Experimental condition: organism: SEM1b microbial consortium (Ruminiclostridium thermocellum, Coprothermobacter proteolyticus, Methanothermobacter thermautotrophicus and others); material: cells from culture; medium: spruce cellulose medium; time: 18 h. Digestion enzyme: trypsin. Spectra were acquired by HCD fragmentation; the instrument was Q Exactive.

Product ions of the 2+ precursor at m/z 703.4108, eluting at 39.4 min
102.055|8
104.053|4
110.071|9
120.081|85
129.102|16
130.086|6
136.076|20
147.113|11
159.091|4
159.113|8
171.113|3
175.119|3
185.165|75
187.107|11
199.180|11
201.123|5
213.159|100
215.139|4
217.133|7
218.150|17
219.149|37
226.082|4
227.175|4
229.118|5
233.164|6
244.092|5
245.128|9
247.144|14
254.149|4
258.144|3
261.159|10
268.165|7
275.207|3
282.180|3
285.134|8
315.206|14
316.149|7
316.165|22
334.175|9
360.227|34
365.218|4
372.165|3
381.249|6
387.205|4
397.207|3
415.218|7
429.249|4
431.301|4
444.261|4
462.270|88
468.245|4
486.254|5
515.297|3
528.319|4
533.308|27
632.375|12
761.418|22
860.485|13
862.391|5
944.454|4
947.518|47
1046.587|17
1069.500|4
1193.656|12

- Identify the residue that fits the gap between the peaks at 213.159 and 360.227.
  Spacing 147.068 -> phenylalanine (F), residue mass 147.068.

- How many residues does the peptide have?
  The peptide has 13 residues.

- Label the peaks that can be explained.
  147.113 = y1, 218.150 = y2, 365.218 = y3, 462.270 = y4, 533.308 = y5, 632.375 = y6, 761.418 = y7, 860.485 = y8, 947.518 = y9, 1046.587 = y10, 1193.656 = y11, 213.159 = b2, 360.227 = b3, 129.102 = y1-H2O, 130.086 = y1-NH3, 201.123 = y2-NH3, 444.261 = y4-H2O, 528.319 = b5-H2O, 185.165 = a2, 159.113 = int. VS-CO, 171.113 = int. VA, 187.107 = int. VS, 217.133 = int. PF-CO, 219.149 = int. FV-CO, 229.118 = int. VE, 233.164 = int. LF-CO, 245.128 = int. PF, 247.144 = int. FV, 261.159 = int. LF, 268.165 = int. VAP, 316.149 = int. SVE, 316.165 = int. APF, 334.175 = int. FVS, 387.205 = int. APFA, 397.207 = int. EVAP, 415.218 = int. VSVE, 102.055 = immonium E, 120.081 = immonium F

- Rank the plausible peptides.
  VLFVSVEVAPFAK
Certainty: 99%